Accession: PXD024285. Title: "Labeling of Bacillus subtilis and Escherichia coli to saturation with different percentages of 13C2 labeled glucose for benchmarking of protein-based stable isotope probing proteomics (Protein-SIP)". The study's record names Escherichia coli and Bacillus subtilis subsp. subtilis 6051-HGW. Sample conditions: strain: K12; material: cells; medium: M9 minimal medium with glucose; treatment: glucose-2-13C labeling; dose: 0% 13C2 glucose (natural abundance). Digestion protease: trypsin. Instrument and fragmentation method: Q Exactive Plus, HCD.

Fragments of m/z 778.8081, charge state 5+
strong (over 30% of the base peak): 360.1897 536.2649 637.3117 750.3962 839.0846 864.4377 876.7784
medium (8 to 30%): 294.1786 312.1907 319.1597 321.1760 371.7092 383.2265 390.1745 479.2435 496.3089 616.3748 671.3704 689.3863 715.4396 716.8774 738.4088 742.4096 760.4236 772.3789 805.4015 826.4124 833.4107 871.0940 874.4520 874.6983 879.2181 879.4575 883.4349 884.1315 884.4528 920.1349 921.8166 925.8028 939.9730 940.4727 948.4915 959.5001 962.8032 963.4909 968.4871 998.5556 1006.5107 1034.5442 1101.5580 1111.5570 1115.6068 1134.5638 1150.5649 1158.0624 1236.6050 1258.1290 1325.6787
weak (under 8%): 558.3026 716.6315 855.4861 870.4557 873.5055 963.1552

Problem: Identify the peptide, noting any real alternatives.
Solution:
- YTLPLTAINQFLTVGGEWRHDKLSDAVNLTGGTSSK: confident, 99%

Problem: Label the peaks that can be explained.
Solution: 321.1760 (y(3)+), 479.2435 (y(5)+), 536.2649 (y(6)+), 637.3117 (y(7)+), 319.1597 (y(7)++), 750.3962 (y(8)+), 864.4377 (y(9)+), 1034.5442 (y(11)+), 1236.6050 (y(13)+), 1158.0624 (y(22)++), 772.3789 (y(22)+++), 805.4015 (y(23)+++), 1258.1290 (y(24)++), 839.0846 (y(24)+++), 876.7784 (y(25)+++), 925.8028 (y(26)+++), 968.4871 (y(27)+++), 1006.5107 (y(28)+++), 1101.5580 (y(31)+++), 689.3863 (b(6)+), 760.4236 (b(7)+), 873.5055 (b(8)+), 1115.6068 (b(10)+), 360.1897 (b(3)-H2O+), 671.3704 (b(6)-H2O+), 742.4096 (b(7)-H2O+), 855.4861 (b(8)-H2O+), 294.1786 (TLP-H2O internal), 312.1907 (TLP internal), 383.2265 (PLTA internal), 390.1745 (NQF internal), 496.3089 (PLTAI internal)

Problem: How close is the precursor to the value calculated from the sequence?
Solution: Theoretical m/z = 778.8075, thus error = +0.8 ppm.